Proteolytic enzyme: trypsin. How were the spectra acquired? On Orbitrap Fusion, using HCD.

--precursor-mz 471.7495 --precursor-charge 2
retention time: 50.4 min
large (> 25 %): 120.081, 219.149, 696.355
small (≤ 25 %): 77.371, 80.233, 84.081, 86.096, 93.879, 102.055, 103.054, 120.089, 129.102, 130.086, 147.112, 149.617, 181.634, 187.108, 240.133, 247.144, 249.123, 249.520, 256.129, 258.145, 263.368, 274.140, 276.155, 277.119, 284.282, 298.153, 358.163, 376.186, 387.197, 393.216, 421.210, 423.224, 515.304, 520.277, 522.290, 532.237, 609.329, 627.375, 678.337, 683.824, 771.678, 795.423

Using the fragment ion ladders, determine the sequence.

Precursor m/z 471.7495 at 2+ works out to 941.484 Da neutral mass.

y ions in order from the C-terminus, measured from water plus a proton (19.018):
y1 147.112: +128.094 = K
y2 276.155: +129.043 = E
y3 423.224: +147.069 = F
y4 522.290: +99.066 = V
y5 609.329: +87.039 = S
y6 696.355: +87.026 = S
y7 795.423: +99.068 = V
Final y -> MH+: 147.07 = F

b ions: N-terminus first, starting mass one proton (1.007):
b2 247.144: +246.137 = a gap, perhaps F + V
b4 421.210: +174.066 = a gap, perhaps A + C, or S + S
b5 520.277: +99.067 = V
Step from the last b ion to MH+ less water: 404.20 = an open gap

The spectrum is assigned to FVSSVFEK, calculated mass 941.486 Da.

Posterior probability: 99%
Peak assignments: {"y1 +K": 147.11, "y2 +E": 276.16, "y3 +F": 423.22, "y4 +V": 522.29, "y5 +S": 609.33, "y6 +S": 696.36, "y7 +V": 795.42, "b2 +FV": 247.14, "b4 +SS": 421.21, "b5 +V": 520.28, "y1-H2O": 129.10, "y1-NH3": 130.09, "y2-H2O": 258.15, "a2": 219.15, "a4": 393.22, "internal-VS": 187.11, "internal-FE-CO": 249.12, "internal-VSS-H2O": 256.13, "internal-VSS": 274.14, "internal-FE": 277.12, "internal-VFE": 376.19, "imm. K-NH3": 84.08, "imm. E": 102.06, "imm. F": 120.08}